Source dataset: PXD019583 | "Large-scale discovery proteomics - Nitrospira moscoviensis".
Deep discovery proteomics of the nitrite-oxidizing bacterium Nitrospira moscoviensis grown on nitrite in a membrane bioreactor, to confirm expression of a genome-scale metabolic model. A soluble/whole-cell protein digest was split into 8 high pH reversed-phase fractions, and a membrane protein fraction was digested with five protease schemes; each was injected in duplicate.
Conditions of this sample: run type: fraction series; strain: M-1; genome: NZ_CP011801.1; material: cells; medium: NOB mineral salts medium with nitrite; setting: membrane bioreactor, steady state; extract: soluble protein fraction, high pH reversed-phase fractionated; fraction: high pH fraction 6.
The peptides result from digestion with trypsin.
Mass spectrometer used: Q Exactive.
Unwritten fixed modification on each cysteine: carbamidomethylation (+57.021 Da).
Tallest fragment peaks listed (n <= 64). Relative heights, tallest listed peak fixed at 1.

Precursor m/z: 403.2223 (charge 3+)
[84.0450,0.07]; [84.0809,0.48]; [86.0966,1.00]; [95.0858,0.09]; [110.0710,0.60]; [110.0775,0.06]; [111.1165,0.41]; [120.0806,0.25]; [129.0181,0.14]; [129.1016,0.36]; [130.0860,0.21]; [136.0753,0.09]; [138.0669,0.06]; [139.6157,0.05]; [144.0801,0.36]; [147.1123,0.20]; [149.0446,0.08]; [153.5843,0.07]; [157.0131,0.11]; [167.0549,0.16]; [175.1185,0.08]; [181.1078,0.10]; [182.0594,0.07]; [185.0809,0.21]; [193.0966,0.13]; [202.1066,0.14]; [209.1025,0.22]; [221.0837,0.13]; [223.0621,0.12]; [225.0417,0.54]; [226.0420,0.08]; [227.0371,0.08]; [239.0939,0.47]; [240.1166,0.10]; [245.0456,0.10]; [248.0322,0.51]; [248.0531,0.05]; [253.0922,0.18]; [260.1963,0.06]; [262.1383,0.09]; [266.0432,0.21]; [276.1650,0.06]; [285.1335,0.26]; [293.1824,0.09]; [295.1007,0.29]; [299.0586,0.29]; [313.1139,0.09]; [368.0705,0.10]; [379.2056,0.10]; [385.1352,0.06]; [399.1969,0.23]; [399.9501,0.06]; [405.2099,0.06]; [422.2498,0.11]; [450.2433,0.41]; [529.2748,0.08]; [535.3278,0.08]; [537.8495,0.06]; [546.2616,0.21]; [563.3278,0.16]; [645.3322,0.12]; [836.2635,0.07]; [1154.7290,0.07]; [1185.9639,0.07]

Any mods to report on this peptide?
None to report.

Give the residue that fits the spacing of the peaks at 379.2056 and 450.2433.
With a residue mass of 71.0371, alanine (A) matches the gap of 71.0377.

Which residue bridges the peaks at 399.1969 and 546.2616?
It works out to 147.0647, which fits phenylalanine (F) (residue mass 147.0684).

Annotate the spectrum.
147.1123 = y1 | 262.1383 = y2 | 399.1969 = y3 | 546.2616 = y4 | 645.3322 = y5 | 209.1025 = b2 | 379.2056 = b4 | 450.2433 = b5 | 563.3278 = b6 | 129.1016 = y1-H2O | 130.0860 = y1-NH3 | 181.1078 = a2 | 422.2498 = a5 | 84.0809 = immonium K-NH3 | 86.0966 = immonium L/I | 110.0710 = immonium H | 120.0806 = immonium F

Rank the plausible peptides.
HALGAIVFHDK (0.99)